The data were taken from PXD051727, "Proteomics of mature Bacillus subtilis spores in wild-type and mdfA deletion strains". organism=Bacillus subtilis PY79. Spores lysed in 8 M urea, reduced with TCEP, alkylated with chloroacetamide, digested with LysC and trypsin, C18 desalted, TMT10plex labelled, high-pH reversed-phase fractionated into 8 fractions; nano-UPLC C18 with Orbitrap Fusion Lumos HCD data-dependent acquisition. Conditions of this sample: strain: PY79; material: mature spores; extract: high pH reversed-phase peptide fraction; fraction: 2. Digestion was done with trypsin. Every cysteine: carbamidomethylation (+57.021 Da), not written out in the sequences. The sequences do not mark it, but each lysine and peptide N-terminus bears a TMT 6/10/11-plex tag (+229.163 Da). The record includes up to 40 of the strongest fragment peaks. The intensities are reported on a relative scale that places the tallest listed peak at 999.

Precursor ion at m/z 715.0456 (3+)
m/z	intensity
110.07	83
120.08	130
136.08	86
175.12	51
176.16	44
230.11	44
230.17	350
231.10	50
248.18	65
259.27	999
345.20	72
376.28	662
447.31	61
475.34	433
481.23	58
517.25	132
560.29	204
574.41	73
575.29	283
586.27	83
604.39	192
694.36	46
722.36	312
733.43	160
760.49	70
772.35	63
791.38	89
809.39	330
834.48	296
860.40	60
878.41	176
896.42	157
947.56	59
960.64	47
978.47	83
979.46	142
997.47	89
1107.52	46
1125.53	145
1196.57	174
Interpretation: SEEFSSTQAITEEVK (99%)
Mods: only the fixed ones
Monoisotopic mass: 2142.1098 Da
Error: +2.4 ppm
Share of listed intensity explained: 65%
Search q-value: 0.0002
Protein match: 3-isopropylmalate dehydrogenase (leuB, P05645)
Residues: 339-353
Measured neutral mass: 2142.115 Da
Order not fixed by the main ion series: S1-E3
Explained peaks: 376.28 is y1, 475.34 is y2, 230.17 is tag ion, 809.39 is b5, 722.36 is b4, 834.48 is y5, 575.29 is b3, 604.39 is y3, 878.41 is b6-H2O, 1196.57 is b9, 733.43 is y4, 896.42 is b6, 1125.53 is b8, 979.46 is b7-H2O, 120.08 is imm. F, 997.47 is b7, 791.38 is b5-H2O, 947.56 is y6, 231.10 is int(TE), 1107.52 is b8-H2O, 694.36 is a4, 230.11 is int(TQ)